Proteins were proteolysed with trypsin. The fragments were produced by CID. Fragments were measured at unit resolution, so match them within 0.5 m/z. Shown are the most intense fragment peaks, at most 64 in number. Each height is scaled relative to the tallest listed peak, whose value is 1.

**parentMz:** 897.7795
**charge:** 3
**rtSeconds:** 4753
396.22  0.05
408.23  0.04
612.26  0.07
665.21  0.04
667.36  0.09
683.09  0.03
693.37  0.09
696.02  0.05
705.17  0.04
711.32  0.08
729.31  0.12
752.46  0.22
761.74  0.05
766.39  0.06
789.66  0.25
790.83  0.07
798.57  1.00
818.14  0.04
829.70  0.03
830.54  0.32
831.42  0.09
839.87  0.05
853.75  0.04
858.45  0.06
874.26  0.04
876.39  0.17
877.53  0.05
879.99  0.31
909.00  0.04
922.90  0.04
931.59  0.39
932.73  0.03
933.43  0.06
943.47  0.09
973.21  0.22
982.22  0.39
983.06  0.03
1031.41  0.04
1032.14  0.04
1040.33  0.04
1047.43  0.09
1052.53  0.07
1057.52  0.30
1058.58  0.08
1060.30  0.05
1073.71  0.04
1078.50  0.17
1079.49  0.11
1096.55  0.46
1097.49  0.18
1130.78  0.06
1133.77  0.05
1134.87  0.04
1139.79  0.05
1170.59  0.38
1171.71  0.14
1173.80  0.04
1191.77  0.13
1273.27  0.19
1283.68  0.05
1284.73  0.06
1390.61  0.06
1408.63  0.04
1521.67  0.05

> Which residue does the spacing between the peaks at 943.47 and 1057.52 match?
The observed gap, 114.05, agrees with the residue mass of asparagine (N), 114.04.

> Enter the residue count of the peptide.
A total of 24 residues.

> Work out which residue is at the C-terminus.
K, lysine.

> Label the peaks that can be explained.
396.22 b4-H2O; 612.26 b6-H2O; 667.36 y5; 693.37 y11^2; 711.32 b7-H2O; 729.31 b7; 752.46 b15-H2O^2; 789.66 y14-H2O^2; 798.57 y14^2; 818.14 b16^2; 830.54 y6; 831.42 y6 M+1; 858.45 b8-H2O; 876.39 b8; 877.53 b8 M+1; 879.99 y15^2; 931.59 b18^2; 933.43 b9; 943.47 y7; 973.21 y17-H2O^2; 982.22 y17^2; 1057.52 y8; 1058.58 y8 M+1; 1078.50 b10-H2O; 1096.55 b10; 1097.49 b10 M+1; 1139.79 y20^2; 1170.59 y9; 1171.71 y9 M+1; 1191.77 b22^2; 1273.27 b23^2; 1283.68 y10; 1390.61 b14-H2O; 1408.63 b14; 1521.67 b15

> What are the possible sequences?
EQGVDTVFGYPGGTILNIYDELYK
Conf.: firm, 99%